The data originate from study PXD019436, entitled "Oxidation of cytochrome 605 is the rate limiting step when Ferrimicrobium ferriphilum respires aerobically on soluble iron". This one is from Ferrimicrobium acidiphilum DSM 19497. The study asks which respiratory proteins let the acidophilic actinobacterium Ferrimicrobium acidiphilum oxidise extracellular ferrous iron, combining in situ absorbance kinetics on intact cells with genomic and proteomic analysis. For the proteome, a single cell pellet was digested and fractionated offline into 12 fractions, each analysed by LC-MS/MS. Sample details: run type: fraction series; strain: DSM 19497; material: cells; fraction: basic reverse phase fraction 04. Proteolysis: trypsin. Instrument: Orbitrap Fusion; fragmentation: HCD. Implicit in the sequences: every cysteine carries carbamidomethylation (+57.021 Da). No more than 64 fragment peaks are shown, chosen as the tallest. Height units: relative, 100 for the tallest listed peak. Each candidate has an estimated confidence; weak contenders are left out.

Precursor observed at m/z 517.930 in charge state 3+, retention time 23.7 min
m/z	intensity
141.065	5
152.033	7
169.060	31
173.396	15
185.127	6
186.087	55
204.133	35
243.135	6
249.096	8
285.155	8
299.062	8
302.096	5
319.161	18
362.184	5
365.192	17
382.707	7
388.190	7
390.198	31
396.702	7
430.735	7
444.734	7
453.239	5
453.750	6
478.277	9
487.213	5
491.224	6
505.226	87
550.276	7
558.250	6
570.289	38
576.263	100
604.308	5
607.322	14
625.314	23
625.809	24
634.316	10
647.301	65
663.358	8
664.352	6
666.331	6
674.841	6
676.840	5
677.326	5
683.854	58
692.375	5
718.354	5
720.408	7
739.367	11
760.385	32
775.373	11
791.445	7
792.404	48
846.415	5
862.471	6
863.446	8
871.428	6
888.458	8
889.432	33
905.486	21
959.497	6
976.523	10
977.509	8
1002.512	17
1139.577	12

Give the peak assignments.
- 204.133: y2
- 319.161: y3
- 390.198: y4
- 505.226: y5
- 576.263: y6
- 647.301: y7
- 760.385: y8
- 889.432: y9
- 1002.512: y10
- 1139.577: y11
- 570.289: y11²⁺
- 634.316: y12²⁺
- 683.854: y13²⁺
- 186.087: b2
- 285.155: b3
- 550.276: b5
- 663.358: b6
- 792.404: b7
- 396.702: b7²⁺
- 905.486: b8
- 976.523: b9
- 487.213: y5-H2O
- 558.250: y6-H2O
- 871.428: y9-H2O
- 625.314: y12-H2O²⁺
- 625.809: y12-NH3²⁺
- 739.367: y14-NH3²⁺
- 169.060: b2-NH3
- 775.373: b7-NH3
- 388.190: b7-NH3²⁺
- 888.458: b8-NH3
- 444.734: b8-NH3²⁺
- 959.497: b9-NH3
- 185.127: int(LA)
- 243.135: int(IE)
- 302.096: int(N[Deamidated]AD)
- 365.192: int(VQH)
- 478.277: int(VQHI)

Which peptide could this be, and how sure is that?
1) GQVQHIELAAN[Deamidated]ADGK: almost certain, 99%

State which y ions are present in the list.
y2, y3, y4, y5, y6, y7, y8, y9, y10, y11, y12 and y13.

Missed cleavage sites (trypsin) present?
None.

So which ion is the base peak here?
The peak at m/z 576.263 is assigned to y6, which represents the last 6 residues (ANADGK), charge 1+.